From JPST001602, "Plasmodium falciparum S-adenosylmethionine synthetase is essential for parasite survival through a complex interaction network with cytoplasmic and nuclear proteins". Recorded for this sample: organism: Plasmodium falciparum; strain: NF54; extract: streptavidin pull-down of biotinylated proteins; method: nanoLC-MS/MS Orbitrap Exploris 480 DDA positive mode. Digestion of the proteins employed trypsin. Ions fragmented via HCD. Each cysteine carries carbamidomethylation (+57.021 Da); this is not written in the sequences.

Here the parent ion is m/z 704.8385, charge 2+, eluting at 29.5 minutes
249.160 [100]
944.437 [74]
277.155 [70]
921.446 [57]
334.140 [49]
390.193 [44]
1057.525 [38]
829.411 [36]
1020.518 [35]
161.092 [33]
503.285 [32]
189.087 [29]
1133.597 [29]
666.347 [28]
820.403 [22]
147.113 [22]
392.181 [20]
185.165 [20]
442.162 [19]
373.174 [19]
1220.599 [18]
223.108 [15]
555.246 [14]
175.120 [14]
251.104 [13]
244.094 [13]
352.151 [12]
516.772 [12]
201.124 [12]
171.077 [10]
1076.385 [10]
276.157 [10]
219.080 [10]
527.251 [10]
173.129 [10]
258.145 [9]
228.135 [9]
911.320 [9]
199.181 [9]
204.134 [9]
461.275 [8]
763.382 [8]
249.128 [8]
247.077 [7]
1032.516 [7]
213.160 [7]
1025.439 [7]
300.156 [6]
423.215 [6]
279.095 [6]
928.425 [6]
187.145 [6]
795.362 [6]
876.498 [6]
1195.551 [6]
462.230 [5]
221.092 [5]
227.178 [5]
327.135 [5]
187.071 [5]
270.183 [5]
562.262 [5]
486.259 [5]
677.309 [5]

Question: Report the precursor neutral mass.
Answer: That works out to 1407.662 Da: (m/z − 1.00728) × 2.

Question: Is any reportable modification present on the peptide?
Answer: No, there is none to report.

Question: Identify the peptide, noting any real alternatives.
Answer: TSYLDYYINEK (99%)

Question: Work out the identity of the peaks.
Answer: y1 147.113; a2 161.092; b2-H2O 171.077; b2 189.087; int SY-CO 223.108; int IN 228.135; int NE 244.094; int YL-CO 249.160; int SY 251.104; y2-H2O 258.145; y2 276.157; int YL 277.155; int YY 327.135; b3-H2O 334.140; b3 352.151; y3-NH3 373.174; y3 390.193; int YLD 392.181; int DYY 442.162; y4-NH3 486.259; y4 503.285; int YLDY 555.246; y5 666.347; y6 829.411; y7 944.437; y8 1057.525; y9 1220.599

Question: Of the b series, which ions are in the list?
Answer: b2 and b3.

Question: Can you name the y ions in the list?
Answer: y1, y2, y3, y4, y5, y6, y7, y8 and y9.

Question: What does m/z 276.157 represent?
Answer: The annotation at m/z 276.157 is y2, which stands for the last 2 residues (EK), charge 1+.

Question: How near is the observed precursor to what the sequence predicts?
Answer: Against the calculated m/z of 704.8352, the error is +4.7 ppm.